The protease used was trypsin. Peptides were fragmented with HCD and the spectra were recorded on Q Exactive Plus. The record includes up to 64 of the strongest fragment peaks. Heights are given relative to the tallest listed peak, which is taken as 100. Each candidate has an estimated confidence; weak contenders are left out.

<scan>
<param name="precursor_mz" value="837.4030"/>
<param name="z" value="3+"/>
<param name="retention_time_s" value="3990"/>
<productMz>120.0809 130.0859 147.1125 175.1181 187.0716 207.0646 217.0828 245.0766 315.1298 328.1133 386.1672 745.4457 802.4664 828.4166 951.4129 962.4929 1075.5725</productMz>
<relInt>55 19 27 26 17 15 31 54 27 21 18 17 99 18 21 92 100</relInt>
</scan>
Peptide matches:
- DETETDLFGEQAVLC[Carbamidomethyl]GGTVELVK (90%)
Elemental formula: C107H172N26O41S
Monoisotopic mass: 2509.1894 Da
Mass error: -0.9 ppm
Share of listed intensity explained: 88%
Backbone bonds with an ion: 6 of 22
Neutral mass: 2509.187 Da
Stretches of unproven order: D1-E2, T3-V13, G17-V22
Assignments: 120.0809 = imm(F), 130.0859 = y(1)-NH3, 147.1125 = y(1), 187.0716 = int. GE, 217.0828 = a(2), 245.0766 = b(2), 315.1298 = int. GEQ, 328.1133 = b(3)-H2O, 386.1672 = int. GEQA, 745.4457 = y(7), 802.4664 = y(8), 962.4929 = y(9), 1075.5725 = y(10)